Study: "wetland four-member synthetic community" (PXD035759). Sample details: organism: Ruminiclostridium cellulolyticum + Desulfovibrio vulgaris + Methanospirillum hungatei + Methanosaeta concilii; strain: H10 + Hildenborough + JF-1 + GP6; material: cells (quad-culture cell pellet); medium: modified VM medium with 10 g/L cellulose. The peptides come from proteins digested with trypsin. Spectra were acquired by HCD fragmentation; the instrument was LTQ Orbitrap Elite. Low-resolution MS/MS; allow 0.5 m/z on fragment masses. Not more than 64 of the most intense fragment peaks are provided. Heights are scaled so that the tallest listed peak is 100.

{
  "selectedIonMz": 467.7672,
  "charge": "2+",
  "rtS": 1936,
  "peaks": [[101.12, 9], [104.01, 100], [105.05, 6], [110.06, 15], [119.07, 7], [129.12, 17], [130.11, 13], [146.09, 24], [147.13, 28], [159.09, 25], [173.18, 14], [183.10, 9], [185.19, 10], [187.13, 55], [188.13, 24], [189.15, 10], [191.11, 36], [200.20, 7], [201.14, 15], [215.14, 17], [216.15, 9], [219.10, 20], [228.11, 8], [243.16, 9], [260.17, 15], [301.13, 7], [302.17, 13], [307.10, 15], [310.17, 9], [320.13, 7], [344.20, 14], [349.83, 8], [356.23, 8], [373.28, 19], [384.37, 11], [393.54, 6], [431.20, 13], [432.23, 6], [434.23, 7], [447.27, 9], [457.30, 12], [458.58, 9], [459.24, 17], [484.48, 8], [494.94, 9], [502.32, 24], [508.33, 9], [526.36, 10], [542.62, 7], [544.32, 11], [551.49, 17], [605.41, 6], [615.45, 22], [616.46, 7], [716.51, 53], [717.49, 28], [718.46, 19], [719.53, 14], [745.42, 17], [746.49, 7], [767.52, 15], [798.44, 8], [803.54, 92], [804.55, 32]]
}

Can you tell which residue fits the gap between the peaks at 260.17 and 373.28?
gap=113.11; residue=leucine or isoleucine (L/I); residue mass=113.08

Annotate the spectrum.
129.12 (y1-H2O); 147.13 (y1); 191.11 (a2); 201.14 (b2-H2O); 219.10 (b2); 260.17 (y2); 302.17 (b3-H2O); 320.13 (b3); 356.23 (y3-NH3); 373.28 (y3); 484.48 (y4-H2O); 502.32 (y4); 544.32 (b5-H2O); 615.45 (y5); 616.46 (y5 iso1); 716.51 (y6); 717.49 (y6 iso1); 803.54 (y7); 804.55 (y7 iso1)

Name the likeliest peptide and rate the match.
MSTIELLK
Conf.: firm, 99%

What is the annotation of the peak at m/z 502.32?
The annotation at m/z 502.32 is y4, which stands for the last 4 residues (ELLK), charge 1+.

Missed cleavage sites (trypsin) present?
No.

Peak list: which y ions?
y1, y2, y3, y4, y5, y6 and y7.

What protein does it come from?
Branched-chain-amino-acid aminotransferase (Ccel_1877, B8I382, Ruminiclostridium cellulolyticum), residues 262 to 269.